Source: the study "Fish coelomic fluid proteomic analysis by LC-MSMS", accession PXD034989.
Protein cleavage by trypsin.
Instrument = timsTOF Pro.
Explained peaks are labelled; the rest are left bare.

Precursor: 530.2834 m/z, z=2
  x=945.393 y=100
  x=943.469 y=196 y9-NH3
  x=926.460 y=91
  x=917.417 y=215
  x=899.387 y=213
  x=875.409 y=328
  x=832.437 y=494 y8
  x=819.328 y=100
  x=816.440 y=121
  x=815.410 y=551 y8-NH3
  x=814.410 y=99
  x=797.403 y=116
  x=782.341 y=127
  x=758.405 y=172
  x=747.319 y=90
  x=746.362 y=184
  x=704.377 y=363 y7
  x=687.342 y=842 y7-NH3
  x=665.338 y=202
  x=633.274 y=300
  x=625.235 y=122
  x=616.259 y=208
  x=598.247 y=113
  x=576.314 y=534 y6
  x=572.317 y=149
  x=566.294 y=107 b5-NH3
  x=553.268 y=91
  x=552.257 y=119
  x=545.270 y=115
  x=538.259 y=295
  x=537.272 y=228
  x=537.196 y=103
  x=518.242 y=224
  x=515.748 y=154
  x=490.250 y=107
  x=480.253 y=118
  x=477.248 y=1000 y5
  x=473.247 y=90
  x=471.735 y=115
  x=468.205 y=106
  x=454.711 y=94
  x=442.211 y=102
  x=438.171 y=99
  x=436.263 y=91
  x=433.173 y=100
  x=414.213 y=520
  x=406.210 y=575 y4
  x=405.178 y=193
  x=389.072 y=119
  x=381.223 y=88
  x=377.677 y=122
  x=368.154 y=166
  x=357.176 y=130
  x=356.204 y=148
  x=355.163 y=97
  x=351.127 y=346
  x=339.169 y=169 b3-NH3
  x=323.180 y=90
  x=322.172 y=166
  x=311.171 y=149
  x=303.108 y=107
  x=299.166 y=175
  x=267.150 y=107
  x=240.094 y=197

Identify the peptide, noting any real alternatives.
VQQQVAAGMK - 99%

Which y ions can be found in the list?
y4, y5, y6, y7 and y8.